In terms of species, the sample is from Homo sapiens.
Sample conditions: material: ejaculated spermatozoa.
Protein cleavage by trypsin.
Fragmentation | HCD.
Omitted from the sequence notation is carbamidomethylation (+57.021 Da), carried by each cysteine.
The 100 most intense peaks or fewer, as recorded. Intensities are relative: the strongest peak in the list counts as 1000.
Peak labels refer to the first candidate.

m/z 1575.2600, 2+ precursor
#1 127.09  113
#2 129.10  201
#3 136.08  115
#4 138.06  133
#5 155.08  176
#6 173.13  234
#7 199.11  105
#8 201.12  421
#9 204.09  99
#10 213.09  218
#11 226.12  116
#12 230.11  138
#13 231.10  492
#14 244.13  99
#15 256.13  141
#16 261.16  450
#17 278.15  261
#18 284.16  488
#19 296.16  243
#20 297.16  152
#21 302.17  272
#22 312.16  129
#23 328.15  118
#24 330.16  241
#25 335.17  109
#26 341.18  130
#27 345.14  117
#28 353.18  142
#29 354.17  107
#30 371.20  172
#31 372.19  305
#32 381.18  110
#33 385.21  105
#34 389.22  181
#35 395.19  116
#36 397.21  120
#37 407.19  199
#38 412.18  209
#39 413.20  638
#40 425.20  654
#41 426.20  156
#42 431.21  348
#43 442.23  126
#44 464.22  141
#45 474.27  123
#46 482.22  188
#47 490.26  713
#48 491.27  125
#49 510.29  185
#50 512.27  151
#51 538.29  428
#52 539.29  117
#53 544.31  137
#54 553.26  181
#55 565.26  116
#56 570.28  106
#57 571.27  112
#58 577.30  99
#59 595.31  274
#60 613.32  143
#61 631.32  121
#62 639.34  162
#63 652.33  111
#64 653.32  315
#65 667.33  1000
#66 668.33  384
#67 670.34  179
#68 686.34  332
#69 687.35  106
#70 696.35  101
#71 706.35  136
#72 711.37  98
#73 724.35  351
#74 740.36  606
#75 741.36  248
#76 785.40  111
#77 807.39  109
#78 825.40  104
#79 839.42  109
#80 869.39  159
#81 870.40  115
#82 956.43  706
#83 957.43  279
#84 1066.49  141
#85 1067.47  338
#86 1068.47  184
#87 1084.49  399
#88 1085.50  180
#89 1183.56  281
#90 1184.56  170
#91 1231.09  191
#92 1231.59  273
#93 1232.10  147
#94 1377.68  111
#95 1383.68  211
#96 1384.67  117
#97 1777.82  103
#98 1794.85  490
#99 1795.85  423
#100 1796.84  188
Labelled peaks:
- y2 +NK, 261.16
- y3 +Q, 389.22
- y4 +T, 490.26
- y5 +Y, 653.32
- y6 +S, 740.36
- y7 +E, 869.39
- y8 +S, 956.43
- y9 +Q, 1084.49
- y10 +V, 1183.56
- y12 +SL, 1383.68
- y16, 1794.85
- y22²⁺, 1231.09
- b2 +SL, 201.12
- b3 +T, 302.17
- b4 +E, 431.21
- b8, 785.40
- y1-H2O, 129.10
- y2-NH3, 244.13
- y3-H2O, 371.20
- y3-NH3, 372.19
- y9-H2O, 1066.49
- y9-NH3, 1067.47
- y16-NH3, 1777.82
- b3-H2O, 284.16
- b4-H2O, 413.20
- b5-H2O, 512.27
- b6-H2O, 613.32
- b7-H2O, 670.34
- a2, 173.13
- int. GP-CO, 127.09
- int. GP, 155.08
- int. PT, 199.11
- int. TE-H2O, 213.09
- int. TQ, 230.11
- int. TE, 231.10
- int. TGP, 256.13
- int. PPT-H2O, 278.15
- int. PPT, 296.16
- int. PAQ, 297.16
- int. TEV-H2O, 312.16
- int. PTE, 328.15
- int. TEV, 330.16
- int. QSE, 345.14
- int. TGPP, 353.18
- int. PAQD, 412.18
- int. PPTE, 425.20
- int. PPTEL, 538.29
- int. PTELE, 570.28
- int. PPTELE, 667.33
- immonium Y, 136.08
- int. PPTE 13C, 426.20
- y4 13C, 491.27
- int. PPTEL 13C, 539.29
- int. PPTELE 13C, 668.33
- y6 13C, 741.36
- y7 13C, 870.40
- y8 13C, 957.43
- y9-NH3 13C, 1068.47
- y9 13C, 1085.50
- y10 13C, 1184.56
- y22²⁺ 13C, 1231.59
- y22²⁺ 13C2, 1232.10
- y16 13C, 1795.85
- y16 13C2, 1796.84
Proposed peptide: SLTEVTGPPTELEPAQDSLVQSESYTQNK as its M+1 isotope [0.90]
Formula: C134H214N34O53 | Bonds covered: 16 of 28